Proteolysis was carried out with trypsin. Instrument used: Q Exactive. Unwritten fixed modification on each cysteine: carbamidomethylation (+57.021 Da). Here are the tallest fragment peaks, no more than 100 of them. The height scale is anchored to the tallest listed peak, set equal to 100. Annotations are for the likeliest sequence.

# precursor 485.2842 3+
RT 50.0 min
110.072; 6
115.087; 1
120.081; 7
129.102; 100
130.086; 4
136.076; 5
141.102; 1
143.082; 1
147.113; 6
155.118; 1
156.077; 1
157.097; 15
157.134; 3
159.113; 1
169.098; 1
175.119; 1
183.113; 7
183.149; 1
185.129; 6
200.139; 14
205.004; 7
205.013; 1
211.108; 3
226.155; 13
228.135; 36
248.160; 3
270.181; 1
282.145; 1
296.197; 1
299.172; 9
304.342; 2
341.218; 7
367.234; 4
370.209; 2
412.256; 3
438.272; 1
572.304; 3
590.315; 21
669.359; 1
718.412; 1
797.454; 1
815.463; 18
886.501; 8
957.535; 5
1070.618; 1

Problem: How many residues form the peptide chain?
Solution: Residues: 15.

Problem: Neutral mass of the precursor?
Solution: 1452.831 Da, the result of (m/z minus 1.00728) times 3.

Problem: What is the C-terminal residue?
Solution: Residue: lysine (K).

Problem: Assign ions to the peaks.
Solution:
* 115.087 = internal AA-CO
* 129.102 = a2
* 130.086 = y1-NH3
* 141.102 = internal AP-CO
* 143.082 = internal AA
* 147.113 = y1
* 157.097 = b2
* 157.134 = internal LA-CO
* 169.098 = internal AP
* 185.129 = internal LA
* 200.139 = internal LN-CO
* 226.155 = internal PK
* 228.135 = internal LN
* 248.160 = y2
* 270.181 = b3
* 299.172 = internal NLA
* 341.218 = internal LNL
* 370.209 = internal NLAA
* 412.256 = internal LNLA
* 572.304 = y6-H2O
* 590.315 = y6
* 718.412 = y7
* 797.454 = y8-H2O
* 815.463 = y8
* 886.501 = y9
* 957.535 = y10
* 1070.618 = y11

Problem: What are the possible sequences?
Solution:
#1 GVLNLAAPKPSASTK (prob. 99%)

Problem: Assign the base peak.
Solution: The signal at m/z 129.102 is annotated a2: the first 2 residues (GV), charge 1+, minus CO.

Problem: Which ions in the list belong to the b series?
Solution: b2 and b3.